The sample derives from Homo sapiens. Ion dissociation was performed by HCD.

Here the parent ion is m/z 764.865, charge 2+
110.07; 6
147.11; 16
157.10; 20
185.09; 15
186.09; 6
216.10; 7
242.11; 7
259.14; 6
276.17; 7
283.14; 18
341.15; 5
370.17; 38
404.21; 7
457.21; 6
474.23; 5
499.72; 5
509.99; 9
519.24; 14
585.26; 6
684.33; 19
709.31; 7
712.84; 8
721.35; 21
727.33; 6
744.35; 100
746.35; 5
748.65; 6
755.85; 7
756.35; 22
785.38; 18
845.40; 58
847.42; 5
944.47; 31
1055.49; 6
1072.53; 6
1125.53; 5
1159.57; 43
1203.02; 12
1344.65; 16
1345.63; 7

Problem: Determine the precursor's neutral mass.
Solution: M = (m/z − 1.00728) × 2 = 1527.715 Da.

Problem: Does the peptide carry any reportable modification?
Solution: No, none.

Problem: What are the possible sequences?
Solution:
#1 SPGQSQVTPQDQEK | near certain, 99%

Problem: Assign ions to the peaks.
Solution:
147.11,y1
157.10,a2
185.09,b2
186.09,internal-GQ
216.10,internal-QS
242.11,b3
283.14,internal-PGQ
341.15,internal-PQD
370.17,b4
404.21,y3
457.21,b5
519.24,y4
585.26,b6
684.33,b7
712.84,y13-NH3++
721.35,y13++
727.33,y6-NH3
744.35,y6
755.85,precursor-H2O++
756.35,precursor-NH3++
785.38,b8
845.40,y7
944.47,y8
1055.49,y9-NH3
1072.53,y9
1125.53,b11
1159.57,y10
1344.65,y12

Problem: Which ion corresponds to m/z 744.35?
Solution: The peak at m/z 744.35 is assigned to y6, which represents the last 6 residues (PQDQEK), charge 1+.

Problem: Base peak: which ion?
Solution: It is y6 at m/z 744.35: the last 6 residues (PQDQEK), charge 1+.

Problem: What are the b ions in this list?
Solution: b2, b3, b4, b5, b6, b7, b8 and b11.

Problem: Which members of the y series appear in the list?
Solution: y1, y3, y4, y6, y7, y8, y9, y10, y12 and y13.